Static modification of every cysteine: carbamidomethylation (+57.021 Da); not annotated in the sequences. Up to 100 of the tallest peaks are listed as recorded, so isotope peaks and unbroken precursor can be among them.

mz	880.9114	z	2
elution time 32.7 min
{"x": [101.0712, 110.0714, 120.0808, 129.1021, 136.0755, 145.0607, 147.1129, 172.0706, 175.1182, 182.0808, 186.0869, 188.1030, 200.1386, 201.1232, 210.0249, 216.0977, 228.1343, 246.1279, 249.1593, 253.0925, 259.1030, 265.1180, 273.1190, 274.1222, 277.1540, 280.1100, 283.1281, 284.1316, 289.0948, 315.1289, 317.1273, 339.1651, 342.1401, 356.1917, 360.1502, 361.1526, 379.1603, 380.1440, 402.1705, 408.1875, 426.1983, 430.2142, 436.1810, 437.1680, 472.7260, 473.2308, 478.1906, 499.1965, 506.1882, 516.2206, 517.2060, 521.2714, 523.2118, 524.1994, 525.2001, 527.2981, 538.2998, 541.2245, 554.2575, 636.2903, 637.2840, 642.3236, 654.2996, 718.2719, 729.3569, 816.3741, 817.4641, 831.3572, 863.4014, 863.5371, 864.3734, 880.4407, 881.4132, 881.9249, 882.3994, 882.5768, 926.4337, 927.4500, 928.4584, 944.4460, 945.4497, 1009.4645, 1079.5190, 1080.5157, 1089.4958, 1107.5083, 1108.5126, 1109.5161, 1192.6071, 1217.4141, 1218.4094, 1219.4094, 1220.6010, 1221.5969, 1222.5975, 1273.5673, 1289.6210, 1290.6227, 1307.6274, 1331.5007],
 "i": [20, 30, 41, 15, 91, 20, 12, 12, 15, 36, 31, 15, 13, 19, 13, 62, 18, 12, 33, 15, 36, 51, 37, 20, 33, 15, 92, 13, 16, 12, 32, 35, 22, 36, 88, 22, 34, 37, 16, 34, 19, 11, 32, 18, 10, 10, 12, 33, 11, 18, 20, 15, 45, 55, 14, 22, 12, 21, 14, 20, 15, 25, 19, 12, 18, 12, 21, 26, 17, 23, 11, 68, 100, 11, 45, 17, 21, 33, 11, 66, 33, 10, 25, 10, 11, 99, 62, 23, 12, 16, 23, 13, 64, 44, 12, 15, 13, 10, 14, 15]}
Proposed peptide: YLIHDSSQYISGNTY
Probability: 0.99
Chemical formula: C79H113N19O27
Calculated monoisotopic mass: 1759.8053 Da
Precursor error: +1.7 ppm
Bonds covered: 10 of 14
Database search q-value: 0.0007
Fragment annotation: 1107.51 is b9 | 283.13 is y2 | 136.08 is Imm-Y | 360.15 is internal SGNT | 944.45 is b8 | 1220.60 is b10 | 216.10 is internal SQ | 1108.51 is b9 M+1 | 524.20 is y5-NH3 | 265.12 is y2-H2O | 523.21 is y5-H2O | 1221.60 is b10 M+1 | 273.12 is internal GNT | 380.14 is y3-NH3 | 259.10 is internal SGN | 182.08 is y1 | 379.16 is y3-H2O | 277.15 is b2 | 945.45 is b8 M+1 | 249.16 is a2 | 436.18 is y4-H2O | 110.07 is Imm-H | 642.32 is b5 | 1079.52 is a9 | 1109.52 is b9 M+2 | 527.30 is b4 | 361.15 is internal SGNT M+1 | 541.22 is y5 | 926.43 is b8-H2O | 101.07 is Imm-Q | 145.06 is internal SG | 201.12 is internal IS | 729.36 is b6 | 437.17 is y4-NH3 | 637.28 is y6-NH3 | 253.09 is internal HD | 188.10 is internal SQ-CO | 1307.63 is b11 | 525.20 is y5-NH3 M+1 | 554.26 is b9^2 | 1289.62 is b11-H2O | 284.13 is y2 M+1 | 1222.60 is b10 M+2 | 172.07 is internal GN | 1089.50 is b9-H2O | 472.73 is b8^2 | 473.23 is b8^2 M+1 | 1080.52 is a9 M+1 | 1290.62 is b11-H2O M+1

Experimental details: Derived from Arabidopsis thaliana. The sample: material: anthers; time: flower stage 12-15; genotype: QQS overexpression (35S:QQS-Flag); extract: anti-FLAG immunoprecipitation. For digestion, trypsin was used. Mass spectrometer: LTQ. Fragmentation method: HCD.